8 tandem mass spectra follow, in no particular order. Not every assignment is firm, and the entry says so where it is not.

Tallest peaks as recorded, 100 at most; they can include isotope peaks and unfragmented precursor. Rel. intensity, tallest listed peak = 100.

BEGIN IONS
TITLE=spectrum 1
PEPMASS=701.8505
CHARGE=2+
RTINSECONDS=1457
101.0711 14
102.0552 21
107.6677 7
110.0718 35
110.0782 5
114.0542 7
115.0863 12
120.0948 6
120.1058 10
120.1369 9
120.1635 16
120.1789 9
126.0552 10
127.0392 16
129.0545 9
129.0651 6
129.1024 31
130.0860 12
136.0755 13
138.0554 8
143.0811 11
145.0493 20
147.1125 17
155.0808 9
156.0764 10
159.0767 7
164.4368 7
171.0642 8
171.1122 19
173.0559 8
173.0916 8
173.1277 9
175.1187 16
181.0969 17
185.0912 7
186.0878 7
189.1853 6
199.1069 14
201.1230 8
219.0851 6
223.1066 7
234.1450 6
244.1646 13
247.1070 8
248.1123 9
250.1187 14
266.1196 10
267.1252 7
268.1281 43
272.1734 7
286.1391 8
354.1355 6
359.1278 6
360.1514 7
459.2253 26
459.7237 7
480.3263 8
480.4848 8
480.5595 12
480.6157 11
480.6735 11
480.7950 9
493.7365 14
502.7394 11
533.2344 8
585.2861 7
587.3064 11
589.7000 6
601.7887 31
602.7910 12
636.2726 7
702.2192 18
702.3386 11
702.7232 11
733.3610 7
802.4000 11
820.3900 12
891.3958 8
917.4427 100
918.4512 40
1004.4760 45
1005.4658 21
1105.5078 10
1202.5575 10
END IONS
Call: LSPTSPSGNTQGTR
Match confidence: strong, 95%
Interpreted peaks: y1 at 175.1187, y7 at 733.3610, y8 at 820.3900, y9 at 917.4427, y9(2+) at 459.2253, y10 at 1004.4760, y10(2+) at 502.7394, y12(2+) at 601.7887, b2 at 201.1230, y10-H2O(2+) at 493.7365, a2 at 173.1277, int SPT-H2O at 268.1281, int SPT at 286.1391, int SGNT at 360.1514, Imm-Q at 101.0711, y9(2+) M+1 at 459.7237, y9 M+1 at 918.4512

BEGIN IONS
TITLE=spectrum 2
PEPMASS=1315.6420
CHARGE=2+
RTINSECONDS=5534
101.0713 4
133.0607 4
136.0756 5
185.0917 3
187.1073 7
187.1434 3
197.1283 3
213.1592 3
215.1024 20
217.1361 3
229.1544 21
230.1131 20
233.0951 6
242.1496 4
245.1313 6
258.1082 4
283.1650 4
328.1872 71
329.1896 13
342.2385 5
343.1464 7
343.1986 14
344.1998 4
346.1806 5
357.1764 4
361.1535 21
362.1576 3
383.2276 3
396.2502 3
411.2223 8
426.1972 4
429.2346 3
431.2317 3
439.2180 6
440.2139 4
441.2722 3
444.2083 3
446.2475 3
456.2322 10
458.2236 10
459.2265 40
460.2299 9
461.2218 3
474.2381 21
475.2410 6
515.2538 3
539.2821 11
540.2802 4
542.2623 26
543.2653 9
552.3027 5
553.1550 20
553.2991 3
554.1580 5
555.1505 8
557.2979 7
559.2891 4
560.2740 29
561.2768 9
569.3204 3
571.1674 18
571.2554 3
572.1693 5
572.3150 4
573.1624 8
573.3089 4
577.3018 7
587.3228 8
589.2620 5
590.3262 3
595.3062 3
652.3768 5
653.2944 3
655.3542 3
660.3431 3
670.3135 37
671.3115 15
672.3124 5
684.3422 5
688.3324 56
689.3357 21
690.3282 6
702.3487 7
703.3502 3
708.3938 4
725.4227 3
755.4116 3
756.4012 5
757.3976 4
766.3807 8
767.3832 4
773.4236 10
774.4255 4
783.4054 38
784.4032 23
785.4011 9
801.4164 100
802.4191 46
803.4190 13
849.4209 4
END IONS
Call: not identified

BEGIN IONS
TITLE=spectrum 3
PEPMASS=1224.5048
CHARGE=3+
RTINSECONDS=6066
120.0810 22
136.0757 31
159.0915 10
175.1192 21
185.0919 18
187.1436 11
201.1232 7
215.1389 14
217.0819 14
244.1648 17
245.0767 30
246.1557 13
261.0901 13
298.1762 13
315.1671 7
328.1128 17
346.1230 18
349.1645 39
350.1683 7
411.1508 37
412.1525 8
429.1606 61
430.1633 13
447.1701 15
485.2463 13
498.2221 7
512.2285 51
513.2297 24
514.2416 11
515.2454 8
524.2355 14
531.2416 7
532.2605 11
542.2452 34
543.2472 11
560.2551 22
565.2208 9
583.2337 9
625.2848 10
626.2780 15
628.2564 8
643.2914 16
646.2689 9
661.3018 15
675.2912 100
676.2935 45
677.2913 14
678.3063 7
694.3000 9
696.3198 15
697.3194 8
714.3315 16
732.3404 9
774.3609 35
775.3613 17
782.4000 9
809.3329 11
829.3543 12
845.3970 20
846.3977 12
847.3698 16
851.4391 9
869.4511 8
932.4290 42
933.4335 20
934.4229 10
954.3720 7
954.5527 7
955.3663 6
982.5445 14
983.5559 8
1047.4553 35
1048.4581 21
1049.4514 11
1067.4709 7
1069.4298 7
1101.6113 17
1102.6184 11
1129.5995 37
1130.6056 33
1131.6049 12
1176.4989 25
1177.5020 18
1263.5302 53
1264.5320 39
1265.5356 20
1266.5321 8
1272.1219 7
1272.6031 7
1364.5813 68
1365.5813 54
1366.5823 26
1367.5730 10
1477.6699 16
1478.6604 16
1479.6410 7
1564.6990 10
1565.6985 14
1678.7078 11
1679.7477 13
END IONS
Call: unassigned

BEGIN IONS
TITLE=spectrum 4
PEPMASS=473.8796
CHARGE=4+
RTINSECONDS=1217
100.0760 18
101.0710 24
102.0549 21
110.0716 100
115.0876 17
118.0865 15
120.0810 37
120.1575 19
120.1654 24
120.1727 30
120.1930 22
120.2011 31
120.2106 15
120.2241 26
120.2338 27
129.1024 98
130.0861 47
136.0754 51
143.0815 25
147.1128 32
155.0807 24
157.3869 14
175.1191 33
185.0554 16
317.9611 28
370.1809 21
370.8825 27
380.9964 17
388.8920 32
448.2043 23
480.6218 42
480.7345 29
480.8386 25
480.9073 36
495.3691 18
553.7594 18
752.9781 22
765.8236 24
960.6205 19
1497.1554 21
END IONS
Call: none found

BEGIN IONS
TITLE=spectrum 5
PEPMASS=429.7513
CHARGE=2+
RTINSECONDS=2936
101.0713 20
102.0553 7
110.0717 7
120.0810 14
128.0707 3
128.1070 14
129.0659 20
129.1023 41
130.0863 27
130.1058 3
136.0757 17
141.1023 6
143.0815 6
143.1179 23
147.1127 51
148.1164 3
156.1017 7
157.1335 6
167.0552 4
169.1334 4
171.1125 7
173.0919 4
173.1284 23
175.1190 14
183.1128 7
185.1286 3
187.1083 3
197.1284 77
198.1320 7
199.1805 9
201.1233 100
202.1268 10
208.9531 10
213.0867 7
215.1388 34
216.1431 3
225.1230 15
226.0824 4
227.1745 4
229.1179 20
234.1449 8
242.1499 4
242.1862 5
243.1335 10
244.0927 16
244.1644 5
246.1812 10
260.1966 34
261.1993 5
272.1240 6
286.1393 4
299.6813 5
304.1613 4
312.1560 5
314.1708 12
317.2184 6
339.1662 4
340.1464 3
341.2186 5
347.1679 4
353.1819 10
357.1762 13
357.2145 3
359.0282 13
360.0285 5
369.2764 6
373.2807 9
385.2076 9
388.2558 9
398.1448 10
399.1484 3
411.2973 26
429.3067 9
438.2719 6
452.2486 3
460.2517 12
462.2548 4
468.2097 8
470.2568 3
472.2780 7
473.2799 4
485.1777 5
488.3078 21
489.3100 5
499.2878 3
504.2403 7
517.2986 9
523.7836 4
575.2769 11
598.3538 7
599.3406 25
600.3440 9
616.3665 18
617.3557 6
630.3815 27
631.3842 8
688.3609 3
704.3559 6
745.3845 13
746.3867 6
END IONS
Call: DILEAAVK
Match confidence: strong, 95%
Interpreted peaks: y1 at 147.1127, y2 at 246.1812, y3 at 317.2184, y4 at 388.2558, y5 at 517.2986, y6 at 630.3815, b2 at 229.1179, y1-H2O at 129.1023, y1-NH3 at 130.0863, y5-H2O at 499.2878, a2 at 201.1233, int AAV at 242.1499, int EAA at 272.1240, int LEA at 314.1708, int LEAA at 385.2076, Imm-E at 102.0553, y1-H2O M+1 at 130.1058, y1 M+1 at 148.1164, a2 M+1 at 202.1268, y6 M+1 at 631.3842

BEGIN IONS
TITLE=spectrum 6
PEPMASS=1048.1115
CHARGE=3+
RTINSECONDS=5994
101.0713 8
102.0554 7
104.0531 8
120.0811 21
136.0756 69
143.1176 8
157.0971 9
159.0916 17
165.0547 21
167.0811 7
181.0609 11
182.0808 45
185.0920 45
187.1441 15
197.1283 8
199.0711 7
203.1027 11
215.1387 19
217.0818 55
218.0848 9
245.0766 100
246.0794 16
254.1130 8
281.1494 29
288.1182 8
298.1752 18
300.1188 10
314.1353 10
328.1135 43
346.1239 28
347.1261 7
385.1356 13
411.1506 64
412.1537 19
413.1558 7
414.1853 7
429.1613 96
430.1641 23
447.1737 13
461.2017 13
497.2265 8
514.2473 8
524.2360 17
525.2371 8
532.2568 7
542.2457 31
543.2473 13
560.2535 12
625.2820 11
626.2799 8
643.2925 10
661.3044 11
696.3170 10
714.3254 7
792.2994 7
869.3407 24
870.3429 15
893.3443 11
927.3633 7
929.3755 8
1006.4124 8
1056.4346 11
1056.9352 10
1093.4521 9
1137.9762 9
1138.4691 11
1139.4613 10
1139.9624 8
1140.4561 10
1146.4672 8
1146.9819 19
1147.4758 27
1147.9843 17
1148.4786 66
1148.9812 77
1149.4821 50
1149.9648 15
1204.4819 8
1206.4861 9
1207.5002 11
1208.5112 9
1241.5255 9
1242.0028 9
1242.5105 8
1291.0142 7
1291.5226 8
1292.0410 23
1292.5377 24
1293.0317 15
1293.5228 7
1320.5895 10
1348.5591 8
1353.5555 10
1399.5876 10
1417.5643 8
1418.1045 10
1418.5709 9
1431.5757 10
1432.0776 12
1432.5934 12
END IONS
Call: unknown

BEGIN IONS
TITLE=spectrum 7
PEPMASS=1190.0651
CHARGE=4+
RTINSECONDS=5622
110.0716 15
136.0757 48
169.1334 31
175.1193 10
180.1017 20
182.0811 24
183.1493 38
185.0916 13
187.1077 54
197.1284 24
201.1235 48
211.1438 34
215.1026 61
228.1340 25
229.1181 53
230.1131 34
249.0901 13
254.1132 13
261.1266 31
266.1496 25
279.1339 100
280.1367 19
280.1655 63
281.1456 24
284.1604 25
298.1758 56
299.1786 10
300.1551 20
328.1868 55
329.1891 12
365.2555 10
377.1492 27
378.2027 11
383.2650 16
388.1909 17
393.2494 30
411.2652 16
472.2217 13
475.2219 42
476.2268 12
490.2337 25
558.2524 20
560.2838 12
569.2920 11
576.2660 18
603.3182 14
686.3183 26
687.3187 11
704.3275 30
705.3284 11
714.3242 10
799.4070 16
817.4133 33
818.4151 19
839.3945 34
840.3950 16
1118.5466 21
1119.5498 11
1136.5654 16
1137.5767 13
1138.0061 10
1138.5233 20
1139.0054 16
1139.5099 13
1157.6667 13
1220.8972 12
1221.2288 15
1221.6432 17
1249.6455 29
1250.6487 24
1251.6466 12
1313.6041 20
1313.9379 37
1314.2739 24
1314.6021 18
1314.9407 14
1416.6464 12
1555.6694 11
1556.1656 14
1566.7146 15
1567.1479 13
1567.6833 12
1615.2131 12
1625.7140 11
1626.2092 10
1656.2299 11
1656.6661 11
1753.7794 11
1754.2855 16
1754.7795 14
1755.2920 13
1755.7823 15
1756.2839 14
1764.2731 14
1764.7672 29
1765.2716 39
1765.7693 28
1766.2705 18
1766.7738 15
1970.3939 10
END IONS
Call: no peptide assigned

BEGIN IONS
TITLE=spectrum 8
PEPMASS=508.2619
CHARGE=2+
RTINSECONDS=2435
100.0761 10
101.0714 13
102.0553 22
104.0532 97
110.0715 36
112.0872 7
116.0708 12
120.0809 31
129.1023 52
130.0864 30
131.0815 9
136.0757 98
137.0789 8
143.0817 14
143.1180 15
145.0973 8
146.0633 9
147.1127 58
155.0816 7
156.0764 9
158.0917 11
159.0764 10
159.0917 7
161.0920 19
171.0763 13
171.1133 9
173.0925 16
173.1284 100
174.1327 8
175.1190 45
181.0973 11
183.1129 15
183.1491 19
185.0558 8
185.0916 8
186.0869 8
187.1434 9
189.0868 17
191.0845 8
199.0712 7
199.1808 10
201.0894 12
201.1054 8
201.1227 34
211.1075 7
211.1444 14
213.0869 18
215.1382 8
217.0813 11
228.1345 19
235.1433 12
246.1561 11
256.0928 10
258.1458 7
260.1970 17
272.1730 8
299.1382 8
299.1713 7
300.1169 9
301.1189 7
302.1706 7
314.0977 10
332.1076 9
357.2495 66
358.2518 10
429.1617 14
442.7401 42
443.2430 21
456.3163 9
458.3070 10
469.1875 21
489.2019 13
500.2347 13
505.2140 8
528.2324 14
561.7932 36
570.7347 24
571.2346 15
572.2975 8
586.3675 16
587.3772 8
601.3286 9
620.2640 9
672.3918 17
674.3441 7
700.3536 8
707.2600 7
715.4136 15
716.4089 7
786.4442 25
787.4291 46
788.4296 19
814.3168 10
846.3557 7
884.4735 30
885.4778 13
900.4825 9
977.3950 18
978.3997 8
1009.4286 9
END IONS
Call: MPDSEVPLK
Match confidence: very strong, 99%
Interpreted peaks: y1 at 147.1127, y2 at 260.1970, y3 at 357.2495, y4 at 456.3163, y6 at 672.3918, y8 at 884.4735, y8(2+) at 442.7401, y1-H2O at 129.1023, y1-NH3 at 130.0864, a2 at 201.1054, int PDS at 300.1169, int DSE-H2O at 314.0977, int DSE at 332.1076, int PDSE at 429.1617, int PDSEV at 528.2324, Imm-E at 102.0553, Imm-M at 104.0532, y3 M+1 at 358.2518, y8(2+) M+1 at 443.2430, y8 M+1 at 885.4778

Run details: Organism: Drosophila melanogaster. Digestion protease: trypsin. Spectra from Q Exactive, fragmentation method HCD.